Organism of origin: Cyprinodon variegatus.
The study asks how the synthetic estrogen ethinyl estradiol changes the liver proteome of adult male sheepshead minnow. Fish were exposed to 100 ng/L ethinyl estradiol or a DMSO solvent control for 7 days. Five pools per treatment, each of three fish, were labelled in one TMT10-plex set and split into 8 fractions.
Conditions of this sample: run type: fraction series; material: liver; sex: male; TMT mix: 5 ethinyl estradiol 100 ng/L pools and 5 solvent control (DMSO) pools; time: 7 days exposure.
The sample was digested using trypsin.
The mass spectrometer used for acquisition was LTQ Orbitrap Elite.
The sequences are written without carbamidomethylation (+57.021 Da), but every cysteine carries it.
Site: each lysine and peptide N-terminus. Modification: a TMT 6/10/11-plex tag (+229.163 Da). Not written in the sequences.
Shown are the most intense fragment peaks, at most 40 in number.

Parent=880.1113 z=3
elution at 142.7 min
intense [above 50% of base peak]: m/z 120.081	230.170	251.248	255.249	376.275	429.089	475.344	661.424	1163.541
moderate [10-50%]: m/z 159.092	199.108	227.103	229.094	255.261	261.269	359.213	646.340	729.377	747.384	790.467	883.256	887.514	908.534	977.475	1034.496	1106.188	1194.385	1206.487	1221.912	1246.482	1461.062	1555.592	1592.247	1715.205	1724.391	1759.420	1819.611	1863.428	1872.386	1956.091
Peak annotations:
* 376.275 = y1 +K
* 475.344 = y2 +V
* 661.424 = y3 +W
* 790.467 = y4 +E
* 887.514 = y5 +P
* 359.213 = b1 +E
* 646.340 = b3 +WT
* 747.384 = b4 +T
* 977.475 = b6 +TE
* 1034.496 = b7 +G
* 1163.541 = b8 +E
* 729.377 = b4-H2O
* 199.108 = int PE-CO
* 227.103 = int PE
* 229.094 = int NN
* 120.081 = Imm-F
* 159.092 = Imm-W
* 230.170 = whole tag
Peptide: EWTTTEGEFVNNNPEWVK - 99%
Calculated mass: 2637.3117 Da
Error: +0.1 ppm
Explained intensity: 57%
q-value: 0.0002
Measured neutral mass: 2637.312 Da
Order not shown by the fragments: W2-T3, T5-E6, F9-N13